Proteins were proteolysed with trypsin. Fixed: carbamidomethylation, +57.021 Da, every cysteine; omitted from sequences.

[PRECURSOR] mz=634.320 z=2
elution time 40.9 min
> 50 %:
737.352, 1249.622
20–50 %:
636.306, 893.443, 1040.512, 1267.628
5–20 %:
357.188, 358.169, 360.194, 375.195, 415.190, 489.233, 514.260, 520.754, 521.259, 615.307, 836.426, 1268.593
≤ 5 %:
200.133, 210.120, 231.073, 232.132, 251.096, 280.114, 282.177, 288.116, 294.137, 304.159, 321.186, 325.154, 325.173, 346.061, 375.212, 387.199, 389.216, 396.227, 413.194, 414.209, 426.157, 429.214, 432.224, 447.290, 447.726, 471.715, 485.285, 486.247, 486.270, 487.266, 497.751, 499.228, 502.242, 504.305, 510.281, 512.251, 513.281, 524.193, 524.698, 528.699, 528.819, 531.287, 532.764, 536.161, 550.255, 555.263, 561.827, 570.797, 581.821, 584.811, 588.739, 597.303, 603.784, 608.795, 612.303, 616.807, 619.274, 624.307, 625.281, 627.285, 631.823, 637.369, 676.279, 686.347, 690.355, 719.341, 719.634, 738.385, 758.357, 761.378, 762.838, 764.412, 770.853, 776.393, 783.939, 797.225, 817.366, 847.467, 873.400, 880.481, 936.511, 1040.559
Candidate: QVFGVTFEQGR [almost certain, 99%]
Chemical formula: C57H86N16O17 | Monoisotopic mass: 1266.6357 Da | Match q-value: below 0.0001 | Measured neutral mass: 1266.625 Da | Stretches of unproven order: Q1-V2, Q9-R11
Peak identities:
* 737.352 = y6
* 1040.512 = y9
* 893.443 = y8
* 1267.628 = parent
* 636.306 = y5
* 415.190 = b4-NH3
* 836.426 = y7
* 615.307 = b6-NH3
* 358.169 = b3-NH3
* 489.233 = y4
* 360.194 = y3
* 514.260 = b5-NH3
* 521.259 = y9^2+i
* 375.195 = b3
* 357.188 = b3-H2O
* 520.754 = y9^2
* 719.341 = y6-H2O
* 531.287 = b5
* 210.120 = b2-H2O
* 512.251 = y9-NH3^2
* 513.281 = b5-H2O
* 432.224 = b4
* 619.274 = y5-NH3
* 414.209 = b4-H2O
* 761.378 = b7-H2O